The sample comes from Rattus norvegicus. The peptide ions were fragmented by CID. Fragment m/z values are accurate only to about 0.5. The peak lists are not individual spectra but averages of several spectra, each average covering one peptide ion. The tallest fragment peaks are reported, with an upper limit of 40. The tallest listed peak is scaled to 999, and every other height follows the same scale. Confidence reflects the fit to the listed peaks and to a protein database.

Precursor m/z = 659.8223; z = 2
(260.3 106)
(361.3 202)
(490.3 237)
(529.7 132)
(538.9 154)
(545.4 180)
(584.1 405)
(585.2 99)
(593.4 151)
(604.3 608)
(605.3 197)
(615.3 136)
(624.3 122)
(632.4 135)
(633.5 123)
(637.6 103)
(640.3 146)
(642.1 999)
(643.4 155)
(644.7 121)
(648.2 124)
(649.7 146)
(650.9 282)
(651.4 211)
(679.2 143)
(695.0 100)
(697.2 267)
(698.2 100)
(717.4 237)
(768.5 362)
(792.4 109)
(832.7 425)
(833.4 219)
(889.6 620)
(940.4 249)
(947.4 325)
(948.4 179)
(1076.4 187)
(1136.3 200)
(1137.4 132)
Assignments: 260.3 (y2), 361.3 (y3), 490.3 (y4), 604.3 (y5), 717.4 (y6), 832.7 (y7), 947.4 (y8), 1076.4 (y9), 538.9 (y9 2+), 584.1 (b5-H2O), 697.2 (b6-H2O), 940.4 (b8-H2O), 650.9 (precursor-H2O 2+), 585.2 (b5-H2O M+1), 605.3 (y5 M+1), 698.2 (b6-H2O M+1), 948.4 (y8 M+1)
Ranked matches:
1) ELEDDLNETLK (confident)
Formula: C55H91N13O24 | Calculated mass: 1317.6300 Da | Explained intensity: 47% | Bond coverage: 8 of 10 | Order not shown by the fragments: E1-L2, L10-K11